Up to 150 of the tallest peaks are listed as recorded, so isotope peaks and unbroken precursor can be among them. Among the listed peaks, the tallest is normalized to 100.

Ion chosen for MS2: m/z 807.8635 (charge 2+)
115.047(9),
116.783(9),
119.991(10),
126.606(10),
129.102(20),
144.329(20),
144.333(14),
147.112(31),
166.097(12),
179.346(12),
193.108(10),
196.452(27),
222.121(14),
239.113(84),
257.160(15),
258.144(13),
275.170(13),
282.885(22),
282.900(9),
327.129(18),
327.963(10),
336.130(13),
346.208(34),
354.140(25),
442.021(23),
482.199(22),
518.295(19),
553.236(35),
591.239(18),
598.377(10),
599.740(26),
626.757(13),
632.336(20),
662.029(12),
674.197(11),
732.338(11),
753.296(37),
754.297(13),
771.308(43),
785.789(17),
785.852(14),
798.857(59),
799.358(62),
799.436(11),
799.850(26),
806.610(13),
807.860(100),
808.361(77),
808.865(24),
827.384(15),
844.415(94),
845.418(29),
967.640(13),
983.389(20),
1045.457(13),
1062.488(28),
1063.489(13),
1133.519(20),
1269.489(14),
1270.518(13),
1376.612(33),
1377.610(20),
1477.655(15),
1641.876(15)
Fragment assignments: 129.102 = y1-18 | 147.112 = y1 | 239.113 = b2 | 257.160 = y2-18 | 258.144 = y2-17 | 275.170 = y2 | 327.129 = internal PDN | 336.130 = b3-18 | 346.208 = y3 | 354.140 = b3 | 482.199 = b4 | 518.295 = y5 | 553.236 = b5 | 599.740 = b11^2 | 632.336 = y6 | 753.296 = b7-18 | 754.297 = b7-18 isotope | 771.308 = b7 | 798.857 = parent-18^2 | 799.358 = parent-18^2 isotope | 807.860 = parent^2 | 808.361 = parent^2 isotope | 808.865 = parent^2 2nd isotope | 827.384 = y8-17 | 844.415 = y8 | 845.418 = y8 isotope | 983.389 = b9 | 1045.457 = y10-17 | 1062.488 = y10 | 1063.489 = y10 isotope | 1133.519 = y11 | 1376.612 = y13 | 1377.610 = y13 isotope | 1477.655 = y14
Potential peptides:
1) HTDQASMPDNTAAQK 0.99
Modified residues: none
Theoretical neutral mass: 1613.7104 Da
Share of listed intensity explained: 72%
Backbone bonds with an ion: 12 of 14
Protein: Myosin-9 (MYH9, A0A671YF00)
Protein positions: 355-369
Species: Sparus aurata
Observed mass: 1613.712 Da
Order taken from the database: S6-M7, P8-D9

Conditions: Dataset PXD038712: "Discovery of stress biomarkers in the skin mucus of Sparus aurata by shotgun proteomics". The sample comes from Sparus aurata. Experimental condition: material: skin mucus; treatment: repeated net-handling. Proteins were cut into peptides with trypsin. Instrument for these spectra: Q Exactive.